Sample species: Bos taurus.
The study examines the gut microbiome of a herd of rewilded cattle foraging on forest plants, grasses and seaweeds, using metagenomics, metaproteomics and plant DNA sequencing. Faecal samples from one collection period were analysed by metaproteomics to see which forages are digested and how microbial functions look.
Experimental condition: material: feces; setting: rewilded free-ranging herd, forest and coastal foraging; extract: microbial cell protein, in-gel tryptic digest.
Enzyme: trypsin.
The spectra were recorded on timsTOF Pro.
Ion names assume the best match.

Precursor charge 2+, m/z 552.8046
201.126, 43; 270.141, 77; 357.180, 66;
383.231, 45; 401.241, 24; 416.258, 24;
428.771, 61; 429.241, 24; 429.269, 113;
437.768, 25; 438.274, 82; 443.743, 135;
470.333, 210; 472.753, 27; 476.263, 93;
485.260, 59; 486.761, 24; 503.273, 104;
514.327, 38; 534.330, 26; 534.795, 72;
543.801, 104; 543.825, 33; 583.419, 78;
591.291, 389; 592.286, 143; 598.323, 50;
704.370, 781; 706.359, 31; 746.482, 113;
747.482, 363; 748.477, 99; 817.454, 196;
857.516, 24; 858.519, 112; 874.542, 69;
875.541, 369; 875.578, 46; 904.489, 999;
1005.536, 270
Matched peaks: 201.126: b2; 270.141: b3-H2O; 383.231: b4-H2O; 401.241: b4; 443.743: y7-H2O++; 476.263: y3; 503.273: y8++; 514.327: b5; 543.801: precursor-H2O++; 591.291: y4; 704.370: y5; 817.454: y6; 904.489: y7; 1005.536: y8
Peptide matches:
1. VTSILDW[Oxidation]VR (confidence 70%)
Observed mass: 1103.595 Da